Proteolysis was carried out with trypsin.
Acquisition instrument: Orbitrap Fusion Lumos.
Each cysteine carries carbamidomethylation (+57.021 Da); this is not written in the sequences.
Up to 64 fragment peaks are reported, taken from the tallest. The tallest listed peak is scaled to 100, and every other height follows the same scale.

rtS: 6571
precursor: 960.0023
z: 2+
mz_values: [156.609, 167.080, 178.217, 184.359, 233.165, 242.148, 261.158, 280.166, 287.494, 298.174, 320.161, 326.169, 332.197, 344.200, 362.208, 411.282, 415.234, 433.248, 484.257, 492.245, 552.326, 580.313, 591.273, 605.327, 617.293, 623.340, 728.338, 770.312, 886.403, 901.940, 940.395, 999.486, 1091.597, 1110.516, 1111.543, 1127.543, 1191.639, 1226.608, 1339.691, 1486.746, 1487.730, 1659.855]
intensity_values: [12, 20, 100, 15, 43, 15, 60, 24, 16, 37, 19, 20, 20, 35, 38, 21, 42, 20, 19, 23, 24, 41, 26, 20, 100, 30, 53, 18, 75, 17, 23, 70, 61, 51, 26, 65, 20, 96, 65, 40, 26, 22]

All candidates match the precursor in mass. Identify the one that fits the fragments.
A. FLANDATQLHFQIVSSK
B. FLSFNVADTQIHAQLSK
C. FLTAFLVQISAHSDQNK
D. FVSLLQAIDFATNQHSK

Best fit: C

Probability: 99%
What each peak is: 233.165 a2, 242.148 internal-QI, 261.158 b2, 320.161 internal-TAF, 332.197 internal-AFL, 344.200 b3-H2O, 362.208 b3, 415.234 b4-H2O, 433.248 b4, 580.313 b5, 591.273 y5, 728.338 y6, 886.403 y8, 999.486 y9, 1110.516 y10-NH3, 1127.543 y10, 1226.608 y11, 1339.691 y12, 1486.746 y13